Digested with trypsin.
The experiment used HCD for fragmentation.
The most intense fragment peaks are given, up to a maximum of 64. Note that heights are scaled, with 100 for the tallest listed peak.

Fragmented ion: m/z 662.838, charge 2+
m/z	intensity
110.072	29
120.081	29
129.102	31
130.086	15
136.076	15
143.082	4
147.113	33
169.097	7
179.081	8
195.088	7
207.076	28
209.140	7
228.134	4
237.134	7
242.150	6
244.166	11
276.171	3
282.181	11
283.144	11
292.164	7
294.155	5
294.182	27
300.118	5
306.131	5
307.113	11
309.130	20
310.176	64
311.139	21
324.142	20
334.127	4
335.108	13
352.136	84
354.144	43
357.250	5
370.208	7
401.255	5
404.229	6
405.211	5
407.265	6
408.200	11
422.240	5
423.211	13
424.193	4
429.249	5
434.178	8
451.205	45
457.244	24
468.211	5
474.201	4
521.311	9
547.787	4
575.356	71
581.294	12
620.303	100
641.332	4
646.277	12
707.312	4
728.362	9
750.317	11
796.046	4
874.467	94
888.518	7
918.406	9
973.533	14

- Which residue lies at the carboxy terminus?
  That is lysine (K).

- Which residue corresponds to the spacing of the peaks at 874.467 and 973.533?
  Delta = 99.066; match: valine (V) (residue mass 99.068).

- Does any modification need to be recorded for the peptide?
  Yes, list carbamylation on the N-terminus.

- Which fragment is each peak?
  147.113 [y1], 294.182 [y2], 407.265 [y3], 575.356 [y5], 874.467 [y8], 973.533 [y9], 352.136 [b3], 451.205 [b4], 750.317 [b7], 424.193 [b8++], 918.406 [b9], 129.102 [y1-H2O], 130.086 [y1-NH3], 276.171 [y2-H2O], 334.127 [b3-H2O], 335.108 [b3-NH3], 434.178 [b4-NH3], 324.142 [a3], 423.211 [a4], 169.097 [int. PA], 195.088 [int. GH], 209.140 [int. HV-CO], 237.134 [int. HV], 282.181 [int. PAL], 294.155 [int. GHV], 300.118 [int. PSD], 429.249 [int. PALF], 468.211 [int. PSDPA], 581.294 [int. PSDPAL], 110.072 [H immonium], 120.081 [F immonium]

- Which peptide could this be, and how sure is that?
  [Carbamyl]-NGHVPSDPALFK (0.99)

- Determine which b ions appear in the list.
  b3, b4, b7, b8 and b9.

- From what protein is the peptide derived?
  Transcription initiation factor TFIID subunit 2 (TAF2, Q6P1X5), residues 864 to 875.